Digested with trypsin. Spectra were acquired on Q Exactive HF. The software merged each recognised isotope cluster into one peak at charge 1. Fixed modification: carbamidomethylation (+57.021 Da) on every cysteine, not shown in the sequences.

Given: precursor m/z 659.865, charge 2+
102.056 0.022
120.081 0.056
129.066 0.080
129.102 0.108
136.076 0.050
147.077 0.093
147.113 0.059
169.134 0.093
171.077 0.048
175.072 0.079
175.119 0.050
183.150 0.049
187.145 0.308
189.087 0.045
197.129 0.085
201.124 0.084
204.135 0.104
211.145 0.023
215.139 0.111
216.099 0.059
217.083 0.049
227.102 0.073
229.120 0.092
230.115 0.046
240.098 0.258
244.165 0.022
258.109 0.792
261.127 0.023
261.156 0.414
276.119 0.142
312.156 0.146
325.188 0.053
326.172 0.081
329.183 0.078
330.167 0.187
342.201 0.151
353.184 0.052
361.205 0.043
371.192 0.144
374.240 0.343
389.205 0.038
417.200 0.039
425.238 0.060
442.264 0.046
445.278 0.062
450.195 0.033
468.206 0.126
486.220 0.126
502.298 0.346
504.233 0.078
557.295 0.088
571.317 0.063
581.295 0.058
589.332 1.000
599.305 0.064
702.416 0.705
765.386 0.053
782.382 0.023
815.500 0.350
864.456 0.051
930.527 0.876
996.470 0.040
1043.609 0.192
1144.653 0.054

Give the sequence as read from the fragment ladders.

Since the precursor at m/z 659.865 has charge 2+, its neutral mass is 1317.715 Da.

The y series goes from the C-terminus, and its starting value is water plus a proton (19.018):
y1 147.113: +128.095 = K
y2 204.135: +57.022 = G
y3 261.156: +57.021 = G
y4 374.240: +113.084 = L/I
y5 445.278: +71.038 = A
y6 502.298: +57.020 = G
y7 589.332: +87.034 = S
y8 702.416: +113.084 = L/I
y9 815.500: +113.084 = L/I
y10 930.527: +115.027 = D
y11 1043.609: +113.082 = L/I
y12 1144.653: +101.044 = T
Last y ion to whole peptide (MH+): 174.07 = perhaps S + S

The b series is read from the N-terminus and starts from a proton (1.007):
b2 175.072: +174.065 = perhaps S + S
b3 276.119: +101.047 = T
b4 389.205: +113.086 = L/I
b5 504.233: +115.028 = D

So far the sequence reads [174.065]TLDLLSGALGGK, with masses in place of the unread parts. Mass does not tell L from I, so L stands for either.

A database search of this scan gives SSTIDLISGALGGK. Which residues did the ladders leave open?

SS accounts for the 174.065 gap (calc. 174.064).
Peptide mass: 1317.714 Da (calculated).

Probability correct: 99%
Explained peaks: internal-GA at 129.066, y1-H2O at 129.102, a2 at 147.077, y1 at 147.113, internal-ST-H2O at 171.077, b2 at 175.072, internal-TI-CO at 187.145, internal-ST at 189.087, internal-TI-H2O at 197.129, internal-IS at 201.124, y2 at 204.135, internal-TI at 215.139, internal-SGA at 216.099, internal-ID at 229.120, b3-H2O at 258.109, y3 at 261.156, b3 at 276.119, internal-TID-H2O at 312.156, internal-ISGA at 329.183, internal-TID at 330.167, internal-IDL at 342.201, b4-H2O at 371.192, y4 at 374.240, b4 at 389.205, internal-STID at 417.200, y5 at 445.278, b5-H2O at 486.220, y6 at 502.298, b5 at 504.233, y7-H2O at 571.317, y7 at 589.332, b6-H2O at 599.305, y8 at 702.416, y9 at 815.500, y10 at 930.527, y11 at 1043.609, y12 at 1144.653